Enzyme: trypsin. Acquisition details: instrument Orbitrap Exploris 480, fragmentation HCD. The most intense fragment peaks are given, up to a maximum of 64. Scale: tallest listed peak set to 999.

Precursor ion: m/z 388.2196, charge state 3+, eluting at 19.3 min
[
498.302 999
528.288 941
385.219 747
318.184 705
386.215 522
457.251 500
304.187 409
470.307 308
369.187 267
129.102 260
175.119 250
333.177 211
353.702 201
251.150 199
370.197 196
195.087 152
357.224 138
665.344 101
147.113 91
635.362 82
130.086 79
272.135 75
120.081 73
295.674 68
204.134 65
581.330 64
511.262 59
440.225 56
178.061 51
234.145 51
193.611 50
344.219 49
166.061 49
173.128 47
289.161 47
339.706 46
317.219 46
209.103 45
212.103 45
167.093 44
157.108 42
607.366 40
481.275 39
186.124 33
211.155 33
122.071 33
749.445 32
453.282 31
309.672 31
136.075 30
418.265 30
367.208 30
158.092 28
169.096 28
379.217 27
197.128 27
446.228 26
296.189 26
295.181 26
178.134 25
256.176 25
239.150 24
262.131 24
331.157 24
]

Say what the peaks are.
175.119 y1 +R; 289.161 y2 +N; 386.215 y3 +P; 193.611 y3(2+); 457.251 y4 +A; 528.288 y5 +A; 665.344 y6 +H; 333.177 y6(2+); 256.176 b2 +RV; 385.219 b3 +E; 498.302 b4 +I; 635.362 b5 +H; 318.184 b5(2+); 353.702 b6(2+) +A; 157.108 y1-H2O; 158.092 y1-NH3; 272.135 y2-NH3; 369.187 y3-NH3; 440.225 y4-NH3; 511.262 y5-NH3; 239.150 b2-NH3; 120.081 b2-NH3(2+); 367.208 b3-H2O; 481.275 b4-NH3; 309.672 b5-NH3(2+); 357.224 a3; 470.307 a4; 607.366 a5; 169.096 int AP; 209.103 int HA; 212.103 int PN; 251.150 int IH

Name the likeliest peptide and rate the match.
RVEIHAAPNR (very strong)